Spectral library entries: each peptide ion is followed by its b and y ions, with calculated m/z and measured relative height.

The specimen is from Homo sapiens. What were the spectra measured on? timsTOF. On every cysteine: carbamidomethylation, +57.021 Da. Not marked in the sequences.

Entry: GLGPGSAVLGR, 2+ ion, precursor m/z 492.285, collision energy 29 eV
Mz=345.22 | int=46 | assignment=y3
Mz=382.21 | int=11 | assignment=b5
Mz=444.29 | int=59 | assignment=y4
Mz=469.24 | int=8 | assignment=b6
Mz=515.33 | int=68 | assignment=y5
Mz=602.36 | int=72 | assignment=y6
Mz=639.35 | int=9 | assignment=b8
Mz=659.38 | int=75 | assignment=y7
Mz=756.44 | int=100 | assignment=y8
Mz=813.46 | int=83 | assignment=y9

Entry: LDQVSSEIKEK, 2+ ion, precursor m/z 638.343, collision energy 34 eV
Mz=229.12 | int=77 | assignment=b2
Mz=276.16 | int=48 | assignment=y2
Mz=357.18 | int=33 | assignment=b3
Mz=404.25 | int=66 | assignment=y3
Mz=456.25 | int=32 | assignment=b4
Mz=517.33 | int=41 | assignment=y4
Mz=646.38 | int=26 | assignment=y5
Mz=733.41 | int=49 | assignment=y6
Mz=820.44 | int=100 | assignment=y7
Mz=919.51 | int=69 | assignment=y8
Mz=1047.57 | int=41 | assignment=y9
Mz=1129.57 | int=32 | assignment=b10
Mz=1162.59 | int=59 | assignment=y10

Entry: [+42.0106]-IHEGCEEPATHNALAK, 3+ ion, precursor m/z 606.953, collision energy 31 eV
Mz=293.16 | int=50 | assignment=b2
Mz=327.19 | int=97 | assignment=y6++
Mz=402.27 | int=82 | assignment=y4
Mz=449.17 | int=80 | assignment=b7++
Mz=461.76 | int=73 | assignment=y9++
Mz=516.31 | int=45 | assignment=y5
Mz=526.28 | int=90 | assignment=y10++
Mz=533.22 | int=100 | assignment=b9++
Mz=583.74 | int=27 | assignment=b10++
Mz=652.27 | int=94 | assignment=b11++
Mz=653.37 | int=48 | assignment=y6
Mz=699.33 | int=53 | assignment=y13++
Mz=744.81 | int=40 | assignment=b13++
Mz=754.42 | int=92 | assignment=y7
Mz=763.85 | int=58 | assignment=y14++
Mz=768.30 | int=29 | assignment=b6
Mz=801.35 | int=52 | assignment=b14++
Mz=825.46 | int=49 | assignment=y8
Mz=832.38 | int=49 | assignment=y15++
Mz=897.34 | int=92 | assignment=b7
Mz=922.51 | int=55 | assignment=y9
Mz=994.39 | int=25 | assignment=b8
Mz=1051.55 | int=29 | assignment=y10
Mz=1166.48 | int=36 | assignment=b10

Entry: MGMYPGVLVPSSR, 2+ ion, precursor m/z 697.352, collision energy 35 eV
Mz=320.11 | int=58 | assignment=b3
Mz=349.18 | int=25 | assignment=y3
Mz=446.24 | int=68 | assignment=y4
Mz=483.17 | int=32 | assignment=b4
Mz=545.30 | int=36 | assignment=y5
Mz=580.23 | int=18 | assignment=b5
Mz=637.25 | int=9 | assignment=b6
Mz=658.39 | int=57 | assignment=y6
Mz=736.32 | int=22 | assignment=b7
Mz=757.46 | int=25 | assignment=y7
Mz=814.48 | int=34 | assignment=y8
Mz=849.40 | int=20 | assignment=b8
Mz=911.53 | int=100 | assignment=y9
Mz=948.47 | int=20 | assignment=b9
Mz=1045.52 | int=24 | assignment=b10
Mz=1074.59 | int=17 | assignment=y10
Mz=1262.66 | int=12 | assignment=y12

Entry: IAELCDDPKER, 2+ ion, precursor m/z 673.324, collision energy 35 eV
Mz=314.17 | int=61 | assignment=b3
Mz=427.26 | int=53 | assignment=b4
Mz=432.26 | int=41 | assignment=y3
Mz=529.31 | int=100 | assignment=y4
Mz=644.34 | int=39 | assignment=y5
Mz=759.36 | int=31 | assignment=y6
Mz=817.34 | int=28 | assignment=b7
Mz=919.39 | int=35 | assignment=y7
Mz=1032.48 | int=25 | assignment=y8
Mz=1161.52 | int=16 | assignment=y9
Mz=1171.53 | int=17 | assignment=b10
Mz=1232.56 | int=15 | assignment=y10

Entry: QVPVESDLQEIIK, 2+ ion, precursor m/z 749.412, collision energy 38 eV
Mz=228.13 | int=42 | assignment=b2
Mz=260.20 | int=37 | assignment=y2
Mz=325.19 | int=33 | assignment=b3
Mz=373.28 | int=29 | assignment=y3
Mz=424.26 | int=54 | assignment=b4
Mz=502.32 | int=44 | assignment=y4
Mz=630.38 | int=35 | assignment=y5
Mz=743.47 | int=36 | assignment=y6
Mz=858.49 | int=46 | assignment=y7
Mz=945.53 | int=83 | assignment=y8
Mz=1074.57 | int=100 | assignment=y9
Mz=1125.54 | int=18 | assignment=b10
Mz=1173.64 | int=23 | assignment=y10
Mz=1270.69 | int=99 | assignment=y11
Mz=1369.76 | int=11 | assignment=y12

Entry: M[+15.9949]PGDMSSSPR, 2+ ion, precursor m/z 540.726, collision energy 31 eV
Mz=272.17 | int=27 | assignment=y2
Mz=446.24 | int=42 | assignment=y4
Mz=533.27 | int=59 | assignment=y5
Mz=635.22 | int=51 | assignment=b6
Mz=664.31 | int=75 | assignment=y6
Mz=779.34 | int=39 | assignment=y7
Mz=836.36 | int=100 | assignment=y8
Mz=933.41 | int=24 | assignment=y9

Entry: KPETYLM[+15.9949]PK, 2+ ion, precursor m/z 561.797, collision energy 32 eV
Mz=244.17 | int=63 | assignment=y2
Mz=355.20 | int=60 | assignment=b3
Mz=391.20 | int=43 | assignment=y3
Mz=456.25 | int=39 | assignment=b4
Mz=504.29 | int=55 | assignment=y4
Mz=619.31 | int=46 | assignment=b5
Mz=667.35 | int=27 | assignment=y5
Mz=732.39 | int=24 | assignment=b6
Mz=768.40 | int=24 | assignment=y6
Mz=879.43 | int=91 | assignment=b7
Mz=897.44 | int=41 | assignment=y7
Mz=976.48 | int=37 | assignment=b8
Mz=994.49 | int=100 | assignment=y8